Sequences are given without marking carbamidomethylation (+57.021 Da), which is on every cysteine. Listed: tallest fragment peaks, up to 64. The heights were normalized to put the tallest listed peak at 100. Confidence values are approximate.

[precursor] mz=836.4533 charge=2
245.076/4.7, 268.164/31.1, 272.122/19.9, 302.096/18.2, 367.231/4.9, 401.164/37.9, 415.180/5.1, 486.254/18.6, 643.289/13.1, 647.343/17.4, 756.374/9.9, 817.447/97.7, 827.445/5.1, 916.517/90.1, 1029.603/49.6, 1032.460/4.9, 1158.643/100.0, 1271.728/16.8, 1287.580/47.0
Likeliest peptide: VGDEIEIVGIRDTQK (confidence 0.99)
Mods: none
Formula: C71H122N20O26
Monoisotopic mass: 1670.8839 Da
Error: +4.9 ppm
Share of listed intensity explained: 82%
Order not shown by the fragments: V1-D3, G9-I10, R11-K15
Marked peaks:
internal DE	245.076
b3	272.122
internal GDE	302.096
b4	401.164
internal GDEI	415.180
b6	643.289
y5	647.343
b7	756.374
y7	817.447
precursor-H2O++	827.445
y8	916.517
y9	1029.603
y10	1158.643
y11	1271.728

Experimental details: Cleaved with trypsin. What were the spectra measured on? Q Exactive.